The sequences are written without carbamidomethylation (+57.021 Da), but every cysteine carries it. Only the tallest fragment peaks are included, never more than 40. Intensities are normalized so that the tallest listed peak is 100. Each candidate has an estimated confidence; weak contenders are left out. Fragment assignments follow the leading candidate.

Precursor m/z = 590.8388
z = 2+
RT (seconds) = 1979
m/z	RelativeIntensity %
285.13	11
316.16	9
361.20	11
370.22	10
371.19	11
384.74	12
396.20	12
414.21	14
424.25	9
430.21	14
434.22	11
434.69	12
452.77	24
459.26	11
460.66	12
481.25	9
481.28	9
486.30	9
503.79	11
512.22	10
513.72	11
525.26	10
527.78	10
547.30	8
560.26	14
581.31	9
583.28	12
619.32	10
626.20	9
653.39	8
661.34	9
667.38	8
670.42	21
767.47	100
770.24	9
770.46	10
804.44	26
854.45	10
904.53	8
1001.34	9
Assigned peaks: b_3-H2O 396.20, b_3 414.21, y_8++ 452.77, y_4 486.30, b_9++ 503.79, y_6-NH3 653.39, y_6 670.42, y_7 767.47, y_8 904.53
Suggested sequence: LYHPALPTLR (99%)
Elemental formula: C56H89N15O13; Precursor mass error: -11.3 ppm; Cleavages seen: 5 of 9; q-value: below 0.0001; Measured neutral mass: 1179.663 Da; Termini: one end was not made by the enzyme

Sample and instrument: Experimental condition: organism: Macaca fascicularis; material: sperm. The protein sample was treated with trypsin for digestion. Instrument used: timsTOF Pro.